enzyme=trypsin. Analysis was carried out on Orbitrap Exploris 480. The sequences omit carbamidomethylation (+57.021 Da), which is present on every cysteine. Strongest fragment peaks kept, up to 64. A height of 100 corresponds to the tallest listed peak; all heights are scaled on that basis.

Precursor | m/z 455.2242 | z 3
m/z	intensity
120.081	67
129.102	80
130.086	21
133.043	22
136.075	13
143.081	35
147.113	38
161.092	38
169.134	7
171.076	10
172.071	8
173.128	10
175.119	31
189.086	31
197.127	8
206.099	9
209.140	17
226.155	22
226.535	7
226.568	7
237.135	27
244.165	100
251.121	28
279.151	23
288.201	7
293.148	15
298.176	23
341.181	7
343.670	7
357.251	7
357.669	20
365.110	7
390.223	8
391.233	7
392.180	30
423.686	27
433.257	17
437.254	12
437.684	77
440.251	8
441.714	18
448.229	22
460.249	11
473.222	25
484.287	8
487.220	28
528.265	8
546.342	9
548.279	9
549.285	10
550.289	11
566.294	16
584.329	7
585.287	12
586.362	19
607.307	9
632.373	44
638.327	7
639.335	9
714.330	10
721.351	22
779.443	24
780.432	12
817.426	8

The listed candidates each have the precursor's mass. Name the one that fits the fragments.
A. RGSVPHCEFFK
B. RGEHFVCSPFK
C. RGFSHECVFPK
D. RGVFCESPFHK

RGFSHECVFPK, candidate C.

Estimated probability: 99%
Ions assigned: 120.081 [immonium F], 129.102 [y1-H2O], 130.086 [y1-NH3], 133.043 [immonium C(cam)], 147.113 [y1], 226.155 [y2-H2O], 244.165 [y2], 293.148 [b5++], 357.669 [b6++], 391.233 [y3], 437.684 [b7++], 448.229 [b4], 487.220 [b8++], 585.287 [b5], 714.330 [b6]